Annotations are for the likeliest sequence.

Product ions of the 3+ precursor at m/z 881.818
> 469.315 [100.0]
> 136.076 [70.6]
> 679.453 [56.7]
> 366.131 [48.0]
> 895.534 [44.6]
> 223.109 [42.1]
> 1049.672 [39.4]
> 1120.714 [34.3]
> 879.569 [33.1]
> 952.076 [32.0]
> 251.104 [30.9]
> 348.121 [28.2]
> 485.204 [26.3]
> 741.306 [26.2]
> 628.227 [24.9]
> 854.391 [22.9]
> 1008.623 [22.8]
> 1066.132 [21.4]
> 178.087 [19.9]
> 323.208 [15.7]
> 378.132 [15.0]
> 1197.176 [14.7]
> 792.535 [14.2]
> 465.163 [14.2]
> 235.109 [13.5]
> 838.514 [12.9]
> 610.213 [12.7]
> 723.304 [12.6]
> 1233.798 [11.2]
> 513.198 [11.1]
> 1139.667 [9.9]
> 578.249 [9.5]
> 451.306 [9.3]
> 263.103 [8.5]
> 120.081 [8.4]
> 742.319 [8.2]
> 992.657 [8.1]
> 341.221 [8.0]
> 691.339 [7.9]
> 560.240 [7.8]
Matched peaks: 469.32 -> y_4, 679.45 -> y_6 +PL, 792.54 -> y_7 +L, 879.57 -> y_8 +S, 992.66 -> y_9 +L, 1049.67 -> y_10 +G, 1120.71 -> y_11 +A, 1233.80 -> y_12 +I, 838.51 -> y_16(2+), 895.53 -> y_17(2+) +N, 952.08 -> y_18(2+) +L, 1008.62 -> y_19(2+) +L, 1066.13 -> y_20(2+) +D, 1139.67 -> y_21(2+) +F, 1197.18 -> y_22(2+) +D, 251.10 -> b_2 +YS, 366.13 -> b_3 +D, 513.20 -> b_4 +F, 628.23 -> b_5 +D, 741.31 -> b_6 +L, 854.39 -> b_7 +L, 451.31 -> y_4-H2O, 348.12 -> b_3-H2O, 610.21 -> b_5-H2O, 723.30 -> b_6-H2O, 223.11 -> a_2, 485.20 -> a_4, 235.11 -> DF-CO internal, 263.10 -> DF internal, 323.21 -> PPK internal, 341.22 -> LLN internal, 378.13 -> DFD internal, 465.16 -> SDFD internal, 120.08 -> F immonium, 136.08 -> Y immonium
Possible sequences:
#1 YSDFDLLNNSLQIAGLSLPLPPKK, high
Chemical formula: C122H195N29O36 | Backbone bonds with an ion: 15 of 23 | From protein: PX domain-containing protein kinase-like protein (PXK, Q7Z7A4) | Location: 56-79 | Taxon: Homo sapiens | Order not shown by the fragments: Y1-S2, N9-Q12, P19-L20, P21-K24

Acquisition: The sample analysed here came from Homo sapiens. The sample was digested using trypsin. Dissociation method: HCD.